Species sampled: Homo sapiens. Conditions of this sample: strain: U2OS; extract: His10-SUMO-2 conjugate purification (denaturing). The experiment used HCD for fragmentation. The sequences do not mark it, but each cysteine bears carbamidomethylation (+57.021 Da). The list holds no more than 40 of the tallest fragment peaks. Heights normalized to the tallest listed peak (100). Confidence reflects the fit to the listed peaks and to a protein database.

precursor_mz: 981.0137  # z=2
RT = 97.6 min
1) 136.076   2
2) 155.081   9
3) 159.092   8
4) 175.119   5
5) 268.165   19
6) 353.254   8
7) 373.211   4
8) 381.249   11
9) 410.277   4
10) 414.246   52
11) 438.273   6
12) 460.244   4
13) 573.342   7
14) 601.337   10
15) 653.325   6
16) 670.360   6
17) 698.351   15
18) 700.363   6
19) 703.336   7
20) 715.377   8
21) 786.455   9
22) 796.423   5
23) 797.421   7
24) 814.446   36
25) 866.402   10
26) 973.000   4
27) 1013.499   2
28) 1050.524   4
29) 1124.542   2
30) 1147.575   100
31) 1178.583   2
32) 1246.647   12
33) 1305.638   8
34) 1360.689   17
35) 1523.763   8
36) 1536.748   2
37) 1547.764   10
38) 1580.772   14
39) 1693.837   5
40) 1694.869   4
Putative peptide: PGLLGYNVPALYSSDPAAR
Estimated probability: 99%
Next best: none in contention
Modified residues: none | Monoisotopic mass: 1960.0054 Da | Mass error: +3.8 ppm | Explained intensity: 85% | Observed mass: 1960.013 Da | Stretches of unproven order: P1-G2, A10-L11, S13-D15, P16-A18
Interpreted peaks: 136.076: imm Y, 155.081: b2+, 175.119: y1+, 268.165: b3+, 353.254: a4+, 381.249: b4+, 410.277: a5+, 414.246: y4+, 438.273: b5+, 573.342: a6+, 601.337: b6+, 698.351: b7-NH3+, 703.336: y7+, 715.377: b7+, 786.455: a8+, 797.421: b8-NH3+, 814.446: b8+, 866.402: y8+, 1050.524: y10+, 1147.575: y11+, 1246.647: y12+, 1360.689: y13+, 1523.763: y14+, 1547.764: b15+, 1580.772: y15+